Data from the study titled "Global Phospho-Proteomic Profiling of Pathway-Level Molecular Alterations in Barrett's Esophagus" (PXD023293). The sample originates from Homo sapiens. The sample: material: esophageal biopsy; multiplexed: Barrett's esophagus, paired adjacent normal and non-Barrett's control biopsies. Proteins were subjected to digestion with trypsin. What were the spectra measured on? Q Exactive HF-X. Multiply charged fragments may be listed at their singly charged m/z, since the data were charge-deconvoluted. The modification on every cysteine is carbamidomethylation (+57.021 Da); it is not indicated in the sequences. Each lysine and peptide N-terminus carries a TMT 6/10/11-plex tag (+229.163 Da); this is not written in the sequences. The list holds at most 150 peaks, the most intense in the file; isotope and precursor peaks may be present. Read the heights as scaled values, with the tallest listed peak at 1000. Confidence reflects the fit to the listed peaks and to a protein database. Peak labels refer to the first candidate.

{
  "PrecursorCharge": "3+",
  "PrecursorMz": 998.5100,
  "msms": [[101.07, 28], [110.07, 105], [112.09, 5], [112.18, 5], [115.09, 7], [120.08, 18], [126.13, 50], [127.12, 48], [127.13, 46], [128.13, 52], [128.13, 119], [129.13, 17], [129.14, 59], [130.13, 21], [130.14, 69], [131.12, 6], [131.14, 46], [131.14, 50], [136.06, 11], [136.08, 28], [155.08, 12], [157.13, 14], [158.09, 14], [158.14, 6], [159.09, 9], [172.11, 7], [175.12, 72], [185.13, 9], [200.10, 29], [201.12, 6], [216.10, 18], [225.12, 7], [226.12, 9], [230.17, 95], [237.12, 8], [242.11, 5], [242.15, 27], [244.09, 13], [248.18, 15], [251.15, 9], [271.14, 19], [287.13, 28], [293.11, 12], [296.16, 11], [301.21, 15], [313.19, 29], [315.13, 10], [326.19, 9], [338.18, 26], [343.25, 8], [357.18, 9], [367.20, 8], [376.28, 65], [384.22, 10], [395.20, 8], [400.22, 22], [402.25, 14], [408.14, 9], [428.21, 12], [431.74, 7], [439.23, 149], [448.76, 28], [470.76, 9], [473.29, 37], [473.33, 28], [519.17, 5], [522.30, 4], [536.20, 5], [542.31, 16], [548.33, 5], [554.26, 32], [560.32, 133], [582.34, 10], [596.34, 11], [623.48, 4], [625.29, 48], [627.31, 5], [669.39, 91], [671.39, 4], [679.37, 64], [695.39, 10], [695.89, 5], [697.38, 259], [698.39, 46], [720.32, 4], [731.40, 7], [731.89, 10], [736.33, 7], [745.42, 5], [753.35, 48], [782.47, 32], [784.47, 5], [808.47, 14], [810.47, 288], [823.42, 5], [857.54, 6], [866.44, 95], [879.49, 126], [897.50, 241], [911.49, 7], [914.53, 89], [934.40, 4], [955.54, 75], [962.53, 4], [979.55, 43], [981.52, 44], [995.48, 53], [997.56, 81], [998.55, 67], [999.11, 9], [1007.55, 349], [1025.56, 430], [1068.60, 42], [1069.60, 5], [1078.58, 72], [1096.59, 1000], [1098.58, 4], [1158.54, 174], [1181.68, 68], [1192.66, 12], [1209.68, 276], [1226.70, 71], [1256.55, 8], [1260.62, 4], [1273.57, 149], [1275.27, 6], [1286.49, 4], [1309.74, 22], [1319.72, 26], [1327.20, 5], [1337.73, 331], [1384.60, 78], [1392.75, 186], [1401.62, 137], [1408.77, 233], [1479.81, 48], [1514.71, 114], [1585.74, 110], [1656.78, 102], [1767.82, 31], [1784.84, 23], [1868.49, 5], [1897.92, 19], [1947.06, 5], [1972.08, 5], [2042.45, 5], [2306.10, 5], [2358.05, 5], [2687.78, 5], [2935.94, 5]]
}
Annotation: Imm-Q (101.07) | Imm-H (110.07) | Imm-R-NH3 (112.09) | reporter ion (126.13) | reporter ion (127.12) | reporter ion (127.13) | reporter ion (128.13) | reporter ion (128.13) | reporter ion (129.13) | reporter ion (129.14) | reporter ion (130.13) | reporter ion (130.14) | reporter ion (131.14) | reporter ion (131.14) | Imm-Y (136.08) | int. AL-CO (157.13) | y1-NH3 (158.09) | int. QA-CO (172.11) | y1 (175.12) | int. AL (185.13) | int. QA (200.10) | int. LS (201.12) | int. SQ (216.10) | whole tag (230.17) | int. LQ (242.15) | int. QD (244.09) | int. HL (251.15) | int. QAA (271.14) | int. SQA (287.13) | int. YE (293.11) | b1 (301.21) | int. QAL (313.19) | int. QAD (315.13) | y2 (338.18) | int. LQD (357.18) | int. ALQA (384.22) | int. LSQA (400.22) | b2 (402.25) | int. DYE (408.14) | int. ALQD (428.21) | y3 (439.23) | b3 (473.29) | int. QDYE (536.20) | b4-H2O (542.31) | y4 (554.26) | b4 (560.32) | b10-H2O²⁺ (596.34) | y5 (625.29) | a5 (669.39) | b5-H2O (679.37) | b5 (697.38) | b5+i (698.39) | b13-H2O²⁺ (731.40) | b13-NH3²⁺ (731.89) | y6-NH3 (736.33) | y6 (753.35) | a6 (782.47) | b6 (810.47) | y7 (866.44) | b7-H2O (879.49) | b7 (897.50) | y8 (995.48) | a8 (997.56) | b8-H2O (1007.55) | b8 (1025.56) | a9 (1068.60) | a9+i (1069.60) | b9-H2O (1078.58) | b9 (1096.59) | y9 (1158.54) | a10 (1181.68) | b10-NH3 (1192.66) | b10 (1209.68) | y10-NH3 (1256.55) | y10 (1273.57) | a11 (1309.74) | b11-H2O (1319.72) | b11 (1337.73) | y11-NH3 (1384.60) | y11 (1401.62) | b12 (1408.77) | b13 (1479.81) | y12 (1514.71) | y13 (1585.74) | y14 (1656.78) | y15-NH3 (1767.82) | y15 (1784.84) | y16 (1897.92)
Candidate: ATASHLSQALQAALQDYELQADTYR
Estimated confidence: firm, 99%
Modifications: only the fixed ones
Calculated monoisotopic mass: 2992.5093 Da
Mass error: -0.4 ppm
Explained intensity: 87%
Cleavages seen: 24 of 24
Species: Homo sapiens
Precursor neutral mass: 2992.508 Da
Order not shown by the fragments: none